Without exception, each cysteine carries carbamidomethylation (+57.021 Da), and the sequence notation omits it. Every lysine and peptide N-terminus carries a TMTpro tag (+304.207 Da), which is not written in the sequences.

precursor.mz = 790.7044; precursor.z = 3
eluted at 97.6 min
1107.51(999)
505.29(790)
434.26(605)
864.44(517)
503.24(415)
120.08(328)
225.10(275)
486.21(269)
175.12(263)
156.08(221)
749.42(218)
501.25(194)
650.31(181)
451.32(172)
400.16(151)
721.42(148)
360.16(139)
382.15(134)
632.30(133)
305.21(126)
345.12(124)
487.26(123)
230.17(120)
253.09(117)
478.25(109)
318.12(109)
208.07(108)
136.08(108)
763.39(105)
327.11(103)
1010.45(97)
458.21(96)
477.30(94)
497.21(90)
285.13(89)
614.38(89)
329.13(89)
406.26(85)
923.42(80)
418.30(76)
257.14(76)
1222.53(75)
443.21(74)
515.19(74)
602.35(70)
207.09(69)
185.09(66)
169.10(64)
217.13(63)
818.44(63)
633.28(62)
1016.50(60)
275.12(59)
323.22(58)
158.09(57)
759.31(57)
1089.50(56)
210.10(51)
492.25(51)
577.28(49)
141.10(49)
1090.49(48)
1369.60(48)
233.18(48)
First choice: EAPFN[Deamidated]HFDPSCLFPACR
Confidence in the match: 99%
Close rivals: none close
Modifications: deamidation on N5; Calculated mass: 2369.0894 Da; Intensity explained: 81%; Protein: Carbonic anhydrase 3 (Ca3, P14141); Residues: 172-188; Observed mass: 2369.091 Da; Order taken from the database: P14-C16
Annotation:
y1	175.12
y4	503.24
y5	650.31
y6	763.39
y7	923.42
y8	1010.45
y9	1107.51
y10	1222.53
y11	1369.60
b1	434.26
b2	505.29
b3	602.35
b4	749.42
b5	864.44
b6^2	501.25
b8^2	632.30
y1-NH3	158.09
y2-NH3	318.12
y4-NH3	486.21
y5-NH3	633.28
y8-NH3^2	497.21
y9-H2O	1089.50
y9-NH3	1090.49
b6-H2O^2	492.25
a1	406.26
a2	477.30
a4	721.42
int(AP-CO)	141.10
int(AP)	169.10
int(PS)	185.09
int(N[Deamidated]H-CO)	225.10
int(N[Deamidated]H)	253.09
int(HF-CO)	257.14
int(HF)	285.13
int(PSC-H2O)	327.11
int(PAC)	329.13
int(PSC)	345.12
int(PFN[Deamidated])	360.16
int(FN[Deamidated]H)	400.16
int(PSCL)	458.21
int(N[Deamidated]HFD)	515.19
int(PFN[Deamidated]HFD)	759.31
imm(F)	120.08
tag ion	305.21

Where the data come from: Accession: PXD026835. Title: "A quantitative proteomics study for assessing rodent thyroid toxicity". The sample was prepared from Rattus norvegicus. Conditions of this sample: strain: Wistar (RjHan:WI), male; material: liver; fraction: 2. enzyme=trypsin. The spectra come from Q Exactive HF, and fragmentation was by HCD.